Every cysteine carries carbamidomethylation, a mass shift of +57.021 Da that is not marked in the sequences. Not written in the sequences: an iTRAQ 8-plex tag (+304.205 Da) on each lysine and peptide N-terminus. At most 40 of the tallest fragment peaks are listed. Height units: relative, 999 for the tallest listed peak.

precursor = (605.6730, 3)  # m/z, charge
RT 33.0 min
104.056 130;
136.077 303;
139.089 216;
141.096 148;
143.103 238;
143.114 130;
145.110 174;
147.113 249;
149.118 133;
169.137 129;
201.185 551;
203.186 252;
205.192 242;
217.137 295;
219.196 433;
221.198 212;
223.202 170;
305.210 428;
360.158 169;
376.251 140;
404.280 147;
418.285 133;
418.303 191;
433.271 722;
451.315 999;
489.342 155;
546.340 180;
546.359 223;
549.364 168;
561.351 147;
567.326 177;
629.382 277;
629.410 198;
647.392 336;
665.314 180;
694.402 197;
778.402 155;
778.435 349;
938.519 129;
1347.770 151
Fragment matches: 451.315 is y1 +K | 694.402 is y3 +DQ | 938.519 is y5 +PF | 433.271 is b1 +Q | 546.359 is b2 +I | 647.392 is b3 +T | 778.435 is b4 +M | 629.382 is b3-18 | 305.210 is tag ion
Best match: QITMVPFDQK (prob. 99%)
Molecular formula: C68[13C]14H135N19[15N]2O22S
Theoretical neutral mass: 1814.0222 Da
Mass error: -13.8 ppm
Explained intensity: 37%
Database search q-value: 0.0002
Protein's organism: Felis catus
Order taken from the database: P6-F7, D8-Q9

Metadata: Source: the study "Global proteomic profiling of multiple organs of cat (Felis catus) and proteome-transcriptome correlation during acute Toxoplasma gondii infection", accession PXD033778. Sample species: Felis catus. The sample: time: 7 days post-infection. The sample was digested using trypsin. The measurements were made on TripleTOF 5600.